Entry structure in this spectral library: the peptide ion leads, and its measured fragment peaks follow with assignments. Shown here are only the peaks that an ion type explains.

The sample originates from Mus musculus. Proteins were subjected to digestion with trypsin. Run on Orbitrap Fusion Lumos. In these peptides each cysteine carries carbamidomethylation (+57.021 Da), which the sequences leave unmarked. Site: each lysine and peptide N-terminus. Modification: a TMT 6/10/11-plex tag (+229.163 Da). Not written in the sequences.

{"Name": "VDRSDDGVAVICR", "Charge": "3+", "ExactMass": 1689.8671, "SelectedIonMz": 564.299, "peakList": [[133.043, 2280, "imm. C(cam)"], [158.093, 1738, "y1-17"], [175.119, 9398, "y1"], [230.170, 4838, "intact tag"], [300.687, 2566, "b3^2+"], [318.124, 4094, "y2-17"], [335.150, 2937, "y2"], [401.717, 7841, "b5^2+"], [431.207, 2014, "y3-17"], [444.266, 2956, "b2"], [448.234, 3022, "y3"], [459.230, 8090, "b6^2+"], [487.740, 2344, "b7^2+"], [537.278, 2639, "b8^2+"], [537.776, 2907, "b8^2+ isotope"], [547.302, 3313, "y4"], [572.794, 9247, "b9^2+"], [615.799, 1996, "y11-17^2+"], [618.340, 6293, "y5"], [622.327, 3357, "b10^2+"], [774.430, 9999, "y7"], [889.457, 3696, "y8"], [957.449, 3276, "b7-17"], [1091.514, 1603, "y10"]]}
Reliability: 0.99

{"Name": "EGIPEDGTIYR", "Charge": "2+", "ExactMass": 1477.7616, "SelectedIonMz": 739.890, "peakList": [[136.076, 3335, "imm. Y"], [158.093, 2180, "y1-17"], [175.119, 9398, "y1"], [227.103, 895, "PE internal"], [230.170, 9071, "intact tag"], [321.156, 2778, "y2-17"], [331.218, 3073, "a1"], [338.182, 1036, "y2"], [342.130, 2134, "PED internal"], [359.213, 3095, "b1"], [388.241, 807, "a2"], [416.235, 9350, "b2"], [501.324, 6479, "a3"], [529.319, 8080, "b3"], [609.336, 9999, "y5"], [755.413, 974, "b5"], [870.442, 1844, "b6"], [927.464, 1556, "b7"], [950.459, 3693, "y8"], [1000.515, 1203, "a8"], [1028.509, 1068, "b8"], [1120.564, 961, "y10"], [1121.569, 1044, "y10 isotope"]]}
Reliability: 0.99

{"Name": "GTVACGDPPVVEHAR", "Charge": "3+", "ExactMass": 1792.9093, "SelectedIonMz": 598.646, "peakList": [[133.043, 3300, "imm. C(cam)"], [158.093, 909, "y1-17"], [169.134, 2308, "PV-28 internal"], [175.119, 3515, "y1"], [197.129, 1304, "PV internal"], [230.171, 3112, "intact tag"], [246.157, 876, "y2"], [333.087, 1532, "CGD internal"], [360.246, 1094, "a2"], [366.190, 900, "y3-17"], [383.216, 2236, "y3"], [388.240, 4108, "b2"], [404.228, 2580, "y7^2+"], [452.754, 2020, "y8^2+"], [459.314, 1869, "a3"], [487.309, 7367, "b3"], [512.259, 1643, "y4"], [530.351, 1012, "a4"], [558.346, 7084, "b4"], [611.327, 4831, "y5"], [690.382, 985, "a5"], [710.396, 2964, "y6"], [718.377, 1136, "b5"], [775.398, 1082, "b6"], [790.422, 1097, "y7-17"], [807.449, 9999, "y7"], [890.425, 7909, "b7"], [904.501, 5312, "y8"]]}
Reliability: 0.99

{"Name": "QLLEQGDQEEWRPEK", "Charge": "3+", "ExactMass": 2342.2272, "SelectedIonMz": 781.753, "peakList": [[159.092, 4074, "imm. W"], [230.171, 9999, "intact tag"], [330.235, 1382, "a1"], [358.230, 3884, "b1"], [376.277, 4431, "y1"], [443.319, 679, "a2"], [471.314, 2405, "b2"], [472.781, 1450, "y5^2+"], [584.399, 1324, "b3"], [602.373, 3120, "y3"], [665.854, 1018, "y8^2+"], [713.442, 1509, "b4"], [1013.548, 1088, "b7"]]}
Reliability: 0.99